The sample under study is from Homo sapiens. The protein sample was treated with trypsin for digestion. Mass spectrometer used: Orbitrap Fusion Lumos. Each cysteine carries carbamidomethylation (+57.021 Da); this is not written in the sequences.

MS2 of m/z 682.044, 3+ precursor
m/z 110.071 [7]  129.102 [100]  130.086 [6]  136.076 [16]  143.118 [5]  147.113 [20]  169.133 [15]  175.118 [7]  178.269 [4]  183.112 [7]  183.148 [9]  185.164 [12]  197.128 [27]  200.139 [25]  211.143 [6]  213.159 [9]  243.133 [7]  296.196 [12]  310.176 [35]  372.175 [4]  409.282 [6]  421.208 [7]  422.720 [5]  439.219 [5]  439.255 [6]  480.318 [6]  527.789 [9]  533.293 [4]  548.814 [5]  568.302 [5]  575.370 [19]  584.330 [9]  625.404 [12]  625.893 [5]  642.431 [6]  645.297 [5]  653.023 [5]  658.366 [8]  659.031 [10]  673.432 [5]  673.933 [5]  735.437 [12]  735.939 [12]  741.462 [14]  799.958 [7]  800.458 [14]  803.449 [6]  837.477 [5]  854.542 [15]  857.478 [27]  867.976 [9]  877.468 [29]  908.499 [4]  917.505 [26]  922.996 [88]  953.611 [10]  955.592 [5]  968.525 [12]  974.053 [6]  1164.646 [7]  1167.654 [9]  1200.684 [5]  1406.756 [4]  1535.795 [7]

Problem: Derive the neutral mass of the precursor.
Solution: (m/z − 1.00728) × 3 = 2043.110 Da.

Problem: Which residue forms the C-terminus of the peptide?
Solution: Lysine, symbol K.

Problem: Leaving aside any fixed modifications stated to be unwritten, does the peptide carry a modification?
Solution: None.

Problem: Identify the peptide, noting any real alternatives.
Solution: AKMDELRPLIPVLEEYK, probability 99%

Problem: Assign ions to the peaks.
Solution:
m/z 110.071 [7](unknown)  129.102 [100](y1-18)  130.086 [6](y1-17)  136.076 [16](immonium Y)  143.118 [5](unknown)  147.113 [20](y1)  169.133 [15](internal PV-28)  175.118 [7](unknown)  178.269 [4](unknown)  183.112 [7](b2-17)  183.148 [9](internal PL-28)  185.164 [12](internal VL-28)  197.128 [27](internal PV)  200.139 [25](b2)  211.143 [6](internal PL)  213.159 [9](internal VL)  243.133 [7](internal EL)  296.196 [12](unknown)  310.176 [35](y2)  372.175 [4](internal LEE)  409.282 [6](unknown)  421.208 [7](y3-18)  422.720 [5](b7^2)  439.219 [5](y3)  439.255 [6](internal PVLE)  480.318 [6](unknown)  527.789 [9](b9^2)  533.293 [4](unknown)  548.814 [5](unknown)  568.302 [5](internal PVLEE)  575.370 [19](unknown)  584.330 [9](b10^2)  625.404 [12](unknown)  625.893 [5](unknown)  642.431 [6](unknown)  645.297 [5](unknown)  653.023 [5](unknown)  658.366 [8](y16^3)  659.031 [10](unknown)  673.432 [5](unknown)  673.933 [5](unknown)  735.437 [12](y12^2)  735.939 [12](y12^2+i)  741.462 [14](unknown)  799.958 [7](y13^2)  800.458 [14](unknown)  803.449 [6](b14^2)  837.477 [5](unknown)  854.542 [15](unknown)  857.478 [27](y14^2)  867.976 [9](b15^2)  877.468 [29](y7)  908.499 [4](unknown)  917.505 [26](unknown)  922.996 [88](y15^2)  953.611 [10](unknown)  955.592 [5](unknown)  968.525 [12](unknown)  974.053 [6](unknown)  1164.646 [7](unknown)  1167.654 [9](b10)  1200.684 [5](y10)  1406.756 [4](unknown)  1535.795 [7](unknown)